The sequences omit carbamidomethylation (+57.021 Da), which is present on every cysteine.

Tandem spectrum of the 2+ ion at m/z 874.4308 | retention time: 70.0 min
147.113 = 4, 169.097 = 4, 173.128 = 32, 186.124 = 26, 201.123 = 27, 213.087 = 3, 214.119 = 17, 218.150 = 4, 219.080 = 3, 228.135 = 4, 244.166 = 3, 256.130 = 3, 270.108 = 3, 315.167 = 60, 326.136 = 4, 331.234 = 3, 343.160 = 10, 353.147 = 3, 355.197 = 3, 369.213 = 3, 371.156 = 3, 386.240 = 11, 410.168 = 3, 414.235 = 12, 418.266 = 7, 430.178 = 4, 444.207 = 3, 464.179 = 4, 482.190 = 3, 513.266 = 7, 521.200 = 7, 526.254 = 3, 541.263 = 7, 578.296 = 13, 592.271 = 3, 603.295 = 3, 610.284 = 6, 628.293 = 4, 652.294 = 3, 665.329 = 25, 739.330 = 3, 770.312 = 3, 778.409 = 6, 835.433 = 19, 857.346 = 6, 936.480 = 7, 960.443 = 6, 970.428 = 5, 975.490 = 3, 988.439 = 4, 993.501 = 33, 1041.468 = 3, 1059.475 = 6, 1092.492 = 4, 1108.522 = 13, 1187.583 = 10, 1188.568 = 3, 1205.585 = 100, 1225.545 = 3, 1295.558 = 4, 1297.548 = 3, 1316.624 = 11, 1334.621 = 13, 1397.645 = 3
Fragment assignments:
- 147.113: y1
- 218.150: y2
- 331.234: y3
- 418.266: y4
- 578.296: y5
- 665.329: y6
- 778.409: y7
- 835.433: y8
- 936.480: y9
- 993.501: y10
- 1108.522: y11
- 1205.585: y12
- 603.295: y12 2+
- 1334.621: y13
- 201.123: b2
- 315.167: b3
- 414.235: b4
- 975.490: y10-H2O
- 1187.583: y12-H2O
- 1188.568: y12-NH3
- 1316.624: y13-H2O
- 526.254: b5-NH3
- 173.128: a2
- 386.240: a4
- 186.124: int(NV-CO)
- 213.087: int(PD)
- 214.119: int(NV)
- 228.135: int(IN)
- 270.108: int(PDG)
- 343.160: int(NVE)
- 371.156: int(PDGT)
- 541.263: int(PDGTGL)
Top hit: SINVEPDGTGLSCSLAK 99%
Mods: only the fixed ones
Molecular formula: C72H122N20O28S
Mass error: +0.7 ppm
Matched intensity: 80%
Bond coverage: 15 of 16
Protein match: Peroxiredoxin-5 (g.29071, A0A1B6H2K0)
Position in protein: 89-105
Precursor neutral mass: 1746.847 Da
Order not fixed by the main ion series: S1-I2

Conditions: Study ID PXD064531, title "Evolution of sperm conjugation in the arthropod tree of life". The proteins were cleaved with trypsin. Run on Orbitrap Fusion Lumos.